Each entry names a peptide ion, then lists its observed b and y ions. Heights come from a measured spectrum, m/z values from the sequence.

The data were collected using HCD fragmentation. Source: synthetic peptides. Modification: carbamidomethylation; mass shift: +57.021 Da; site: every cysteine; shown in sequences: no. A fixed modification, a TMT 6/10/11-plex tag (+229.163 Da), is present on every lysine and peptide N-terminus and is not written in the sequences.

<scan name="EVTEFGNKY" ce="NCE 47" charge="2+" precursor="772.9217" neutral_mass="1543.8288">
<peak_mz>359.213 458.281 539.339 559.329 653.382 688.371 710.403 835.440 857.472 892.461 986.514 1006.504</peak_mz>
<h>100 32 12 26 4 31 9 6 4 5 2 3</h>
<annotation>"b1" "b2" "y2" "b3" "y3" "b4" "y4" "b5" "y5" "b6" "y6" "b7"</annotation>
</scan>

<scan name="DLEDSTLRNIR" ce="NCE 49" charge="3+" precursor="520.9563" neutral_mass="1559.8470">
<peak_mz>175.119 279.677 288.203 336.219 345.197 386.743 402.246 458.281 487.773 552.294 580.311 587.324 608.836 702.351 789.383 890.430</peak_mz>
<h>67 1 14 2 100 2 21 51 2 2 2 30 2 31 5 2</h>
<annotation>"y1" "y4²⁺" "y2" "y5²⁺" "b1" "y6²⁺" "y3" "b2" "y8²⁺" "y9²⁺" "b8²⁺" "b3" "y10²⁺" "b4" "b5" "b6"</annotation>
</scan>

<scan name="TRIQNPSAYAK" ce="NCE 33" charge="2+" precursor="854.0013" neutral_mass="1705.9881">
<peak_mz>331.218 376.276 447.313 487.319 600.403 610.376 630.849 666.367 681.413 728.462 768.445 842.505 865.498 979.541 1097.626 1107.600 1220.684 1260.690 1331.727</peak_mz>
<h>7 100 61 35 8 30 8 13 20 19 35 44 68 19 12 10 19 15 23</h>
<annotation>"b1" "y1" "y2" "b2" "b3" "y3" "b9²⁺" "b10²⁺" "y4" "b4" "y5" "b5" "y6" "y7" "b8" "y8" "y9" "b9" "b10"</annotation>
</scan>

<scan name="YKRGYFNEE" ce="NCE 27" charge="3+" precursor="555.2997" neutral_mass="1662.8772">
<peak_mz>148.060 277.103 453.800 482.311 563.842 636.333 637.377 694.398 758.919</peak_mz>
<h>45 6 19 10 10 10 26 87 100</h>
<annotation>"y1" "y2" "b3²⁺" "b4²⁺" "b5²⁺" "y8²⁺" "b6²⁺" "b7²⁺" "b8²⁺"</annotation>
</scan>

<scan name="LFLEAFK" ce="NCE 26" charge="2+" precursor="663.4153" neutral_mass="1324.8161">
<peak_mz>343.254 376.276 490.323 523.344 594.381 603.407 723.424 732.449 803.486 836.508 950.555 983.576</peak_mz>
<h>91 37 65 46 94 56 71 83 40 62 31 100</h>
<annotation>"b1" "y1" "b2" "y2" "y3" "b3" "y4" "b4" "b5" "y5" "b6" "y6"</annotation>
</scan>

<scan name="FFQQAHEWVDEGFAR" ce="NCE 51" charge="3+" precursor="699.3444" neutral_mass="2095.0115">
<peak_mz>175.119 246.156 377.239 393.224 450.246 494.764 524.307 559.285 579.289 652.366 694.315 780.424 793.384 851.461 979.463 1108.506</peak_mz>
<h>48 7 100 3 22 3 81 2 30 77 6 48 4 17 4 2</h>
<annotation>"y1" "y2" "b1" "y3" "y4" "b6²⁺" "b2" "b7²⁺" "y5" "b3" "y6" "b4" "y7" "b5" "y8" "y9"</annotation>
</scan>

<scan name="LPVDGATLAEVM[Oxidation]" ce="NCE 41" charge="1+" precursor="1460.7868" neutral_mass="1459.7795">
<peak_mz>166.053 265.122 343.254 440.307 539.375 654.402 711.424 782.461 883.509 996.593 1067.630 1196.672</peak_mz>
<h>6 4 100 16 11 57 18 21 18 9 8 2</h>
<annotation>"y1" "y2" "b1" "b2" "b3" "b4" "b5" "b6" "b7" "b8" "b9" "b10"</annotation>
</scan>

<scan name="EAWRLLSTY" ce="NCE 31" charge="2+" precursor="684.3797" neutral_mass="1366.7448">
<peak_mz>182.081 283.129 359.213 370.161 386.719 430.250 443.261 499.803 543.319 593.843 616.329 752.430 772.430 938.509 998.598 1009.547 1085.630</peak_mz>
<h>46 62 75 14 65 45 23 45 48 85 26 16 10 32 14 100 10</h>
<annotation>"y1" "y2" "b1" "y3" "b4²⁺" "b2" "b5²⁺" "b6²⁺" "b7²⁺" "b8²⁺" "b3" "y6" "b4" "y7" "b6" "y8" "b7"</annotation>
</scan>

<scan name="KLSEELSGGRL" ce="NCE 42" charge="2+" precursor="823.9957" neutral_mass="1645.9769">
<peak_mz>132.102 288.203 345.224 402.246 489.278 523.318 579.860 587.428 602.362 623.376 651.887 680.398 700.512 731.405 758.448 787.544 916.587 947.479 1045.629 1060.563 1158.714 1245.745 1302.767</peak_mz>
<h>3 7 6 16 47 100 44 72 47 29 14 16 20 35 30 11 18 37 36 25 10 6 3</h>
<annotation>"y1" "y2" "y3" "y4" "y5" "b5²⁺" "b6²⁺" "b1" "y6" "b7²⁺" "b8²⁺" "b9²⁺" "b2" "y7" "b10²⁺" "b3" "b4" "y9" "b5" "y10" "b6" "b7" "b8"</annotation>
</scan>

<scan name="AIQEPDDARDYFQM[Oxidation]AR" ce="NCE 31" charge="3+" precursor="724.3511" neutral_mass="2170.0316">
<peak_mz>175.119 246.156 301.207 414.291 521.250 542.350 587.277 644.791 668.318 670.836 671.393 750.830 752.367 825.902 831.382 879.381 883.472 889.931 935.923 946.409 963.449 998.499 998.967</peak_mz>
<h>9 4 8 10 1 10 100 26 1 13 43 25 5 8 5 4 20 11 4 4 2 61 2</h>
<annotation>"y1" "y2" "b1" "b2" "y4" "b3" "y9²⁺" "y10²⁺" "y5" "b10²⁺" "b4" "y12²⁺" "b11²⁺" "b12²⁺" "y6" "y14²⁺" "b6" "b13²⁺" "y15²⁺" "y7" "b14²⁺" "b7" "b15²⁺"</annotation>
</scan>